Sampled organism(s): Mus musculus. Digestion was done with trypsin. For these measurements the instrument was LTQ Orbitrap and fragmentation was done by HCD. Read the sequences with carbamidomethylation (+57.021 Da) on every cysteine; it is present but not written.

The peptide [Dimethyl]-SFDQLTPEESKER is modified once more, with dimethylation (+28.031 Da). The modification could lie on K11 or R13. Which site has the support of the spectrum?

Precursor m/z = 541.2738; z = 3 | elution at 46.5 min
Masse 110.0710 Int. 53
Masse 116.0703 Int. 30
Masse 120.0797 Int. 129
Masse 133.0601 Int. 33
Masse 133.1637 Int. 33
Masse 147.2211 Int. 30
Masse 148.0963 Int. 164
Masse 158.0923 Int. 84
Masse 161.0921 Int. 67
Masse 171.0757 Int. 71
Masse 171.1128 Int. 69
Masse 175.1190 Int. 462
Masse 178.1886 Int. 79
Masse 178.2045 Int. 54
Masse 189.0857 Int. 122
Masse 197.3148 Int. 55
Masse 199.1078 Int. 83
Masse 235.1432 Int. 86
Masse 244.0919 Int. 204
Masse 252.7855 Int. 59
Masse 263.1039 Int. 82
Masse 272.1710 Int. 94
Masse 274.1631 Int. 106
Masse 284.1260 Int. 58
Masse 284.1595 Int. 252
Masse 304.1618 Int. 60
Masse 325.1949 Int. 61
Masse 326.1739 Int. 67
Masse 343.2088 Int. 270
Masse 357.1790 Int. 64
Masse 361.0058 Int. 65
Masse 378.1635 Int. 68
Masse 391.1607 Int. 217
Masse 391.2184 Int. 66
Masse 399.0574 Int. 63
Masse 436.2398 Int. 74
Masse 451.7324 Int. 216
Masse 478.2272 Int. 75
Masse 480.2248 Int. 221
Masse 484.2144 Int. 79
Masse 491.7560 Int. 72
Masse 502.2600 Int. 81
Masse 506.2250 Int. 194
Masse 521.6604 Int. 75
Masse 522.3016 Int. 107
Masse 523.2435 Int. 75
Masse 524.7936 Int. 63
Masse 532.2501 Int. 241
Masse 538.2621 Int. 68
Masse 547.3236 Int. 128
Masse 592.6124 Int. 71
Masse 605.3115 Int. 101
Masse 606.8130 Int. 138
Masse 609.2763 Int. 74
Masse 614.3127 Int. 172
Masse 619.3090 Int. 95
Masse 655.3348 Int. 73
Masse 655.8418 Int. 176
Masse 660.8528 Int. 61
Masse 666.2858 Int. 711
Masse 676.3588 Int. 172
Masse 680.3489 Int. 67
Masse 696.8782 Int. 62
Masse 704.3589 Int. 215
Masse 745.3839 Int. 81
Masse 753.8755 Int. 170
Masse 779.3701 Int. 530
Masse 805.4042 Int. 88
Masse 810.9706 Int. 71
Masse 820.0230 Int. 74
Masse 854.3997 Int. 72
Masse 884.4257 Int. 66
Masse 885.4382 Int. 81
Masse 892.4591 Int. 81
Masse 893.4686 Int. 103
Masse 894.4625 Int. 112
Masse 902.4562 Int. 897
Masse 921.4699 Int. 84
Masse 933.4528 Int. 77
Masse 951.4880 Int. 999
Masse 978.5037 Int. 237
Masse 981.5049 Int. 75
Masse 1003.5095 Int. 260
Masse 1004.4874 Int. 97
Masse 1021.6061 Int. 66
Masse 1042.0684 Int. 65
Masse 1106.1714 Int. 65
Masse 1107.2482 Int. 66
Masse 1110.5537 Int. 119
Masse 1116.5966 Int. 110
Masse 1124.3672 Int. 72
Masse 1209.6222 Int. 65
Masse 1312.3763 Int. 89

The site is K11: [Dimethyl]-SFDQLTPEESK[Dimethyl]ER. With the modification on K11 there is a fit to y1 at 175.1190 and y2 at 304.1618; with it on R13 there is not.

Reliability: 90%
Peaks accounted for:
  116.0703 b1
  120.0797 immonium F
  158.0923 y1-NH3
  175.1190 y1
  235.1432 a2
  274.1631 y4 2+
  304.1618 y2
  357.1790 internal DQL
  378.1635 b3
  391.1607 internal FDQ
  451.7324 y7 2+
  478.2272 a4
  502.2600 y8 2+
  506.2250 b4
  547.3236 y4
  614.3127 y10-NH3 2+
  619.3090 b5
  676.3588 y5
  680.3489 y11 2+
  753.8755 y12 2+
  805.4042 y6
  885.4382 y7-NH3
  902.4562 y7
  1003.5095 y8
  1116.5966 y9